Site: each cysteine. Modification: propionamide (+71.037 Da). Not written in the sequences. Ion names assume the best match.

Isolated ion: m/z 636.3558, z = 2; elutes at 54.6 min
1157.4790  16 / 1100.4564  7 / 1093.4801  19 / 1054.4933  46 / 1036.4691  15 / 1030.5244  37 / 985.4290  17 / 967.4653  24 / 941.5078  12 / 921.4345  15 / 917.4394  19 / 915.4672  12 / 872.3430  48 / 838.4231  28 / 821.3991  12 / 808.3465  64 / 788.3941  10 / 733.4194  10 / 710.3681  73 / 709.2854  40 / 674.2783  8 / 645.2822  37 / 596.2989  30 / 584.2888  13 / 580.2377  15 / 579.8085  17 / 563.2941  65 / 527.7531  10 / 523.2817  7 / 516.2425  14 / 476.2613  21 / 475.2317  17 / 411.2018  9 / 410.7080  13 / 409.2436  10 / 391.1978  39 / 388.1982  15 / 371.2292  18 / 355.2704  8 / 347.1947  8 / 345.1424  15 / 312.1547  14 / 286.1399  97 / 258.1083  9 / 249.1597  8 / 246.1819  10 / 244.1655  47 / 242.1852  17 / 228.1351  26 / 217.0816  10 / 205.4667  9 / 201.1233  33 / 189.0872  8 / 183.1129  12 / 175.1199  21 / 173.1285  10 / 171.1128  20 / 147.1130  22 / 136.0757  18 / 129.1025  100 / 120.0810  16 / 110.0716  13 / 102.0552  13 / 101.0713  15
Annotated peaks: y1 +K = 147.1130; y2 +P = 244.1655; y6 = 788.3941; y7 +E = 917.4394; y8 +L = 1030.5244; y9 2+ +K = 579.8085; b2 +IK = 242.1852; b3 +L = 355.2704; b7 = 915.4672; b9 2+ +IP = 563.2941; y1-H2O = 129.1025; Imm-Q = 101.0713; Imm-E = 102.0552
Best match: IKLECEQIPK (confidence 0.99)
Mods: only the fixed ones
Theoretical neutral mass: 1270.6955 Da
Bond coverage: 7 of 9
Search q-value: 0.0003
Source protein: Zinc finger CCCH domain-containing protein 8 (ZC3H8, Q8N5P1)
Residues: 42-51
Taxon: Homo sapiens
Observed mass: 1270.697 Da
Order not shown by the fragments: C5-Q7

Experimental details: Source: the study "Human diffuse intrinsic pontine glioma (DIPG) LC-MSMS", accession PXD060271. Sample organism: Homo sapiens. The proteins were cleaved with trypsin. The mass spectrometer used was Q Exactive HF, with HCD as the fragmentation method.